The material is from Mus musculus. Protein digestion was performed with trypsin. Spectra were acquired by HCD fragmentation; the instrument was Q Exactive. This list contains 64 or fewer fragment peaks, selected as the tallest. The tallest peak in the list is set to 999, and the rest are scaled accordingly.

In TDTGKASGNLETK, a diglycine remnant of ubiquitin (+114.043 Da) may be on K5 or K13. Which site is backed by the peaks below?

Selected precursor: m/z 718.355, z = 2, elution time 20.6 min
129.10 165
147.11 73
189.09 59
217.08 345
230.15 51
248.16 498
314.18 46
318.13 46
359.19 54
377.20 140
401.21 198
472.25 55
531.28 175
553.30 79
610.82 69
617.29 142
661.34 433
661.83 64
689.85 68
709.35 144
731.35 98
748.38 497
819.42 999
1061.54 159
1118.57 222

The site turns out to be K5: TDTGK[GG]ASGNLETK. The site that agrees with y2 at 248.16, y7 at 748.38 and y8 at 819.42 is K5 and not K13.

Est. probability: 99%
Ions assigned: [(819.42, "y8"), (248.16, "y2"), (748.38, "y7"), (661.34, "y6"), (217.08, "b2"), (1118.57, "y10"), (401.21, "y8-H2O(2+)"), (531.28, "y9(2+)"), (129.10, "y1-H2O"), (1061.54, "y9"), (709.35, "parent-H2O(2+)"), (617.29, "b5"), (377.20, "y3"), (731.35, "y7-NH3"), (147.11, "y1"), (189.09, "a2"), (472.25, "int. TGK[GG]A"), (359.19, "y3-H2O"), (230.15, "y2-H2O"), (318.13, "b3"), (314.18, "int. K[GG]A")]